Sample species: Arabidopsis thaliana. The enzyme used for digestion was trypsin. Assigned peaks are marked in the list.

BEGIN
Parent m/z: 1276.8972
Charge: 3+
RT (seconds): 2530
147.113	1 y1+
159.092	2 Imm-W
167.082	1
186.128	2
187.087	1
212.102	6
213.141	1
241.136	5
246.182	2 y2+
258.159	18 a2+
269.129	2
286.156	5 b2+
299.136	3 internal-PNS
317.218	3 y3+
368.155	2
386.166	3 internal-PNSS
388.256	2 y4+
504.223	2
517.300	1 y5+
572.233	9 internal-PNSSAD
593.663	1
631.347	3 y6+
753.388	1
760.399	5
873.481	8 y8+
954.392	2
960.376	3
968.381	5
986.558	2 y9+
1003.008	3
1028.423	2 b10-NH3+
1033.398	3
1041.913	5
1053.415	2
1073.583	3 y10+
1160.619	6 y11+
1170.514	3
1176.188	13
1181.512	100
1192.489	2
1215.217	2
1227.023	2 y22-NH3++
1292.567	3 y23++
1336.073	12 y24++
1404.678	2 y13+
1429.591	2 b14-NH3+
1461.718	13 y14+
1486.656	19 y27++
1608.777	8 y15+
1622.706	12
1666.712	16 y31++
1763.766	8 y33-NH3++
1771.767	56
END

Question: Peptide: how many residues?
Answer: The peptide has 35 residues.

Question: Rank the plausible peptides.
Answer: WVPNSSADGMLSNSMHDNNYFGDESSIIENEAAVK
Probability correct: 0.99
Runners-up: nothing close

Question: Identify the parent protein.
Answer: SNF1-related protein kinase catalytic subunit alpha KIN10 (KIN10, Q38997), residues 431 to 465 (shared; other genes: 3).

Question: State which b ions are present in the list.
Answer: b2.

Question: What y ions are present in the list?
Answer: y1, y2, y3, y4, y5, y6, y8, y9, y10, y11, y13, y14, y15, y23, y24, y27 and y31.

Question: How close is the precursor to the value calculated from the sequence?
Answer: The m/z should be 1276.8966 in theory, so the error is +0.5 ppm.